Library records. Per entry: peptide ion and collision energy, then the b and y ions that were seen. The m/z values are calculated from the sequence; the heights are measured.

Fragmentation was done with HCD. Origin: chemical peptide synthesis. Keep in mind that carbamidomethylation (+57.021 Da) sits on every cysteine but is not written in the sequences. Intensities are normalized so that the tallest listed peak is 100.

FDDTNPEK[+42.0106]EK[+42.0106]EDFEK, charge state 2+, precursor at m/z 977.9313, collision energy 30
> 147.113; I=16 [y(1)]
> 263.103; I=11 [b(2)]
> 276.155; I=6 [y(2)]
> 378.130; I=16 [b(3)]
> 423.224; I=10 [y(3)]
> 479.177; I=10 [b(4)]
> 538.251; I=14 [y(4)]
> 593.220; I=9 [b(5)]
> 667.293; I=10 [y(5)]
> 681.825; I=51 [y(10)^2]
> 738.846; I=3 [y(11)^2]
> 819.316; I=3 [b(7)]
> 837.399; I=20 [y(6)]
> 966.441; I=23 [y(7)]
> 1136.547; I=20 [y(8)]
> 1265.590; I=10 [y(9)]
> 1362.642; I=100 [y(10)]
> 1476.685; I=11 [y(11)]

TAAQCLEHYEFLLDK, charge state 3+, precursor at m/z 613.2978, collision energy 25
> 147.113; I=2 [y(1)]
> 173.092; I=23 [b(2)]
> 244.129; I=4 [b(3)]
> 262.140; I=3 [y(2)]
> 372.188; I=1 [b(4)]
> 375.224; I=1 [y(3)]
> 532.774; I=2 [y(8)^2]
> 602.259; I=1 [b(10)^2]
> 635.376; I=2 [y(5)]
> 653.838; I=3 [y(10)^2]
> 733.853; I=22 [y(11)^2]
> 764.419; I=1 [y(6)]
> 788.877; I=5 [b(13)^2]
> 797.882; I=14 [y(12)^2]
> 833.401; I=100 [y(13)^2]
> 868.919; I=14 [y(14)^2]
> 927.482; I=2 [y(7)]
> 1064.541; I=2 [y(8)]
> 1193.584; I=1 [y(9)]

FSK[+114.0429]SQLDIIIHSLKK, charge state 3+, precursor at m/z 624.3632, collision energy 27
> 147.113; I=36 [y(1)]
> 235.108; I=27 [b(2)]
> 275.208; I=10 [y(2)]
> 363.237; I=17 [y(6)^2]
> 419.779; I=17 [y(7)^2]
> 460.727; I=12 [b(7)^2]
> 475.324; I=16 [y(4)]
> 476.321; I=30 [y(8)^2]
> 477.246; I=18 [b(3)]
> 517.269; I=12 [b(8)^2]
> 533.835; I=12 [y(9)^2]
> 590.377; I=10 [y(10)^2]
> 612.383; I=64 [y(5)]
> 654.406; I=15 [y(11)^2]
> 692.336; I=10 [b(5)]
> 697.922; I=100 [y(12)^2]
> 698.883; I=14 [b(11)^2]
> 725.467; I=59 [y(6)]
> 742.399; I=14 [b(12)^2]
> 805.420; I=16 [b(6)]
> 818.991; I=54 [y(13)^2]
> 838.551; I=36 [y(7)]
> 862.507; I=57 [y(14)^2]
> 862.988; I=71 [b(14)^2]
> 920.447; I=49 [b(7)]
> 951.635; I=19 [y(8)]
> 1033.531; I=26 [b(8)]
> 1066.662; I=16 [y(9)]
> 1146.615; I=19 [b(9)]

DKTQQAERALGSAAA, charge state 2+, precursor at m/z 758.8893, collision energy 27
> 161.092; I=12 [y(2)]
> 232.129; I=4 [y(3)]
> 244.129; I=24 [b(2)]
> 319.161; I=2 [y(4)]
> 345.177; I=12 [b(3)]
> 376.183; I=9 [y(5)]
> 473.235; I=6 [b(4)]
> 479.241; I=2 [b(8)^2]
> 489.267; I=5 [y(6)]
> 514.760; I=10 [b(9)^2]
> 560.304; I=2 [y(7)]
> 571.302; I=18 [b(10)^2]
> 599.812; I=19 [b(11)^2]
> 601.294; I=5 [b(5)]
> 643.328; I=38 [b(12)^2]
> 672.331; I=4 [b(6)]
> 678.847; I=79 [b(13)^2]
> 701.376; I=19 [y(14)^2]
> 714.365; I=100 [b(14)^2]
> 716.405; I=11 [y(8)]
> 801.374; I=5 [b(7)]
> 845.448; I=12 [y(9)]
> 916.485; I=23 [y(10)]
> 957.475; I=6 [b(8)]
> 1028.512; I=7 [b(9)]
> 1044.543; I=19 [y(11)]
> 1141.596; I=20 [b(10)]
> 1172.602; I=15 [y(12)]
> 1198.617; I=6 [b(11)]
> 1273.650; I=20 [y(13)]
> 1285.650; I=2 [b(12)]
> 1356.687; I=2 [b(13)]

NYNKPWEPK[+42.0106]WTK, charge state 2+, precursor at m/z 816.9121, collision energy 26
> 147.113; I=3 [y(1)]
> 248.160; I=7 [y(2)]
> 278.114; I=26 [b(2)]
> 392.156; I=9 [b(3)]
> 434.240; I=6 [y(3)]
> 520.251; I=4 [b(4)]
> 557.290; I=4 [y(8)^2]
> 600.296; I=1 [b(9)^2]
> 604.345; I=2 [y(4)]
> 617.304; I=2 [b(5)]
> 621.338; I=8 [y(9)^2]
> 678.359; I=9 [y(10)^2]
> 693.336; I=2 [b(10)^2]
> 701.398; I=30 [y(5)]
> 743.859; I=2 [b(11)^2]
> 759.891; I=5 [y(11)^2]
> 803.383; I=2 [b(6)]
> 830.441; I=4 [y(6)]
> 932.426; I=11 [b(7)]
> 1016.520; I=6 [y(7)]
> 1113.573; I=100 [y(8)]
> 1199.584; I=4 [b(9)]
> 1241.668; I=8 [y(9)]
> 1355.711; I=4 [y(10)]
> 1385.664; I=3 [b(10)]

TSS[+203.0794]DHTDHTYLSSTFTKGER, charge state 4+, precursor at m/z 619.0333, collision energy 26
> 175.119; I=18 [y(1)]
> 189.087; I=75 [b(2)]
> 245.143; I=9 [y(4)^2]
> 295.666; I=34 [y(5)^2]
> 361.183; I=69 [y(3)]
> 369.201; I=14 [y(6)^2]
> 419.725; I=14 [y(7)^2]
> 489.278; I=46 [y(4)]
> 506.757; I=40 [y(9)^2]
> 509.591; I=16 [y(13)^3]
> 542.713; I=18 [b(8)^2]
> 563.299; I=56 [y(10)^2]
> 590.326; I=89 [y(5)]
> 593.236; I=15 [b(9)^2]
> 627.303; I=79 [y(16)^3]
> 644.830; I=98 [y(11)^2]
> 665.645; I=20 [y(17)^3]
> 723.991; I=100 [b(18)^3]
> 737.394; I=34 [y(6)]
> 762.349; I=40 [y(18)^3]
> 763.884; I=17 [y(13)^2]
> 821.397; I=15 [y(14)^2]
> 838.442; I=36 [y(7)]
> 871.921; I=37 [y(15)^2]
> 925.474; I=16 [y(8)]
> 940.450; I=15 [y(16)^2]
> 1012.506; I=65 [y(9)]
> 1125.590; I=16 [y(10)]

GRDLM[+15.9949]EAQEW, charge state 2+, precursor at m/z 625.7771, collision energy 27
> 205.097; I=68 [y(1)]
> 214.130; I=2 [b(2)]
> 295.142; I=2 [b(5)^2]
> 334.140; I=16 [y(2)]
> 359.663; I=8 [b(6)^2]
> 395.182; I=24 [b(7)^2]
> 442.241; I=6 [b(4)]
> 459.211; I=14 [b(8)^2]
> 462.198; I=5 [y(3)]
> 523.732; I=23 [b(9)^2]
> 533.235; I=2 [y(4)]
> 589.276; I=21 [b(5)]
> 718.319; I=37 [b(6)]
> 789.356; I=63 [b(7)]
> 917.415; I=94 [b(8)]
> 1046.457; I=100 [b(9)]

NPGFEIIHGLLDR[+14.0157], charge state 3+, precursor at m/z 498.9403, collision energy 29
> 189.135; I=19 [y(1)]
> 212.103; I=18 [b(2)]
> 362.709; I=99 [y(6)^2]
> 417.246; I=15 [y(3)]
> 419.251; I=28 [y(7)^2]
> 475.793; I=93 [y(8)^2]
> 530.330; I=10 [y(4)]
> 540.314; I=39 [y(9)^2]
> 587.351; I=100 [y(5)]
> 613.848; I=33 [y(10)^2]
> 642.359; I=91 [y(11)^2]
> 690.885; I=22 [y(12)^2]
> 724.410; I=61 [y(6)]
> 837.494; I=18 [y(7)]

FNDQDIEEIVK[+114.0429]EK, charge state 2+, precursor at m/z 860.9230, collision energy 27
> 147.113; I=16 [y(1)]
> 262.119; I=26 [b(2)]
> 276.155; I=17 [y(2)]
> 377.146; I=26 [b(3)]
> 505.204; I=10 [b(4)]
> 518.293; I=58 [y(3)]
> 617.362; I=47 [y(4)]
> 620.231; I=31 [b(5)]
> 733.315; I=8 [b(6)]
> 787.389; I=17 [y(12)^2]
> 859.488; I=42 [y(6)]
> 988.531; I=100 [y(7)]
> 991.400; I=8 [b(8)]
> 1101.615; I=39 [y(8)]
> 1104.484; I=12 [b(9)]
> 1203.553; I=6 [b(10)]
> 1216.642; I=54 [y(9)]
> 1344.701; I=15 [y(10)]
> 1459.728; I=21 [y(11)]

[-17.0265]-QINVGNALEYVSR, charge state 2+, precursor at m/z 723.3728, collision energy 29
> 175.119; I=5 [y(1)]
> 225.123; I=13 [b(2)]
> 262.151; I=20 [y(2)]
> 339.166; I=88 [b(3)]
> 361.219; I=11 [y(3)]
> 438.235; I=25 [b(4)]
> 495.256; I=7 [b(5)]
> 524.283; I=26 [y(4)]
> 554.293; I=2 [y(10)^2]
> 609.299; I=5 [b(6)]
> 653.325; I=25 [y(5)]
> 680.336; I=35 [b(7)]
> 766.409; I=28 [y(6)]
> 793.420; I=2 [b(8)]
> 837.446; I=22 [y(7)]
> 922.463; I=1 [b(9)]
> 951.489; I=17 [y(8)]
> 1008.511; I=100 [y(9)]
> 1107.579; I=6 [y(10)]

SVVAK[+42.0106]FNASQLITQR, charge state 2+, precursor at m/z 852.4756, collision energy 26
> 175.119; I=12 [y(1)]
> 187.108; I=24 [b(2)]
> 286.176; I=27 [b(3)]
> 303.178; I=11 [y(2)]
> 357.213; I=28 [b(4)]
> 404.225; I=71 [y(3)]
> 517.309; I=26 [y(4)]
> 527.319; I=16 [b(5)]
> 630.393; I=16 [y(5)]
> 674.387; I=18 [b(6)]
> 709.891; I=7 [y(12)^2]
> 758.452; I=16 [y(6)]
> 759.425; I=8 [y(13)^2]
> 788.430; I=3 [b(7)]
> 845.484; I=41 [y(7)]
> 859.467; I=8 [b(8)]
> 916.521; I=26 [y(8)]
> 946.499; I=2 [b(9)]
> 1030.564; I=72 [y(9)]
> 1074.558; I=3 [b(10)]
> 1177.632; I=100 [y(10)]
> 1187.642; I=8 [b(11)]
> 1300.726; I=5 [b(12)]
> 1347.738; I=40 [y(11)]
> 1401.774; I=1 [b(13)]
> 1418.775; I=25 [y(12)]
> 1517.844; I=4 [y(13)]